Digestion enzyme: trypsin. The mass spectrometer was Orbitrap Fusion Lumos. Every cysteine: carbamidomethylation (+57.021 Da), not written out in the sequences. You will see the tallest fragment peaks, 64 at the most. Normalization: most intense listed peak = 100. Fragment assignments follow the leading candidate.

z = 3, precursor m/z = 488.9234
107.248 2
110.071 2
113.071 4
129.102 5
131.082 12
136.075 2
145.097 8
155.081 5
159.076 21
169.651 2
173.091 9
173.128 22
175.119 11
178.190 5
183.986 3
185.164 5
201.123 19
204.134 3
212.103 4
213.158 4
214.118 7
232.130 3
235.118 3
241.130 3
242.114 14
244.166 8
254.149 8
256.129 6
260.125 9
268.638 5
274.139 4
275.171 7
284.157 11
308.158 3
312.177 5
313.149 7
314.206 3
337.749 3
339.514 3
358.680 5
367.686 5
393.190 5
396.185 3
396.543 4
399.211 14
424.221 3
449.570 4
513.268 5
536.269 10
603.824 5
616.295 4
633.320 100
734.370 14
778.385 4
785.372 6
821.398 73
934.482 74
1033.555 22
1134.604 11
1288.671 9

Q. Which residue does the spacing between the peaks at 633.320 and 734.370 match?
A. It works out to 101.050, which fits threonine (T) (residue mass 101.048).

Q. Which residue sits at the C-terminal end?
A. That is arginine (R).

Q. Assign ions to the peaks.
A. Imm-H 110.071, a2 131.082, internal TA-CO 145.097, internal TA-H2O 155.081, b2 159.076, internal TA 173.091, internal TV-CO 173.128, y1 175.119, internal VL-CO 185.164, internal TV 201.123, internal VL 213.158, a3 232.130, internal PH 235.118, b3-H2O 242.114, internal TAT-H2O 256.129, b3 260.125, y4 2+ 268.638, internal TAT 274.139, y5-H2O 2+ 308.158, y2 312.177, b4-H2O 313.149, internal TVL 314.206, y6-H2O 2+ 358.680, y6 2+ 367.686, y3 399.211, b6-H2O 513.268, y4 536.269, y5-NH3 616.295, y5 633.320, y6 734.370, y7 821.398, y8 934.482, y9 1033.555, y10 1134.604, y12-H2O 1288.671

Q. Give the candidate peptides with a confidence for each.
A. TGTATVLSTPHSHR, firm

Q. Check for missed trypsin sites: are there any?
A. No, none.

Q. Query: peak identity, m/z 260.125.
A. The annotation at m/z 260.125 is b3, which stands for the first 3 residues (TGT), charge 1+.

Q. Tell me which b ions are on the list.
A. b2 and b3.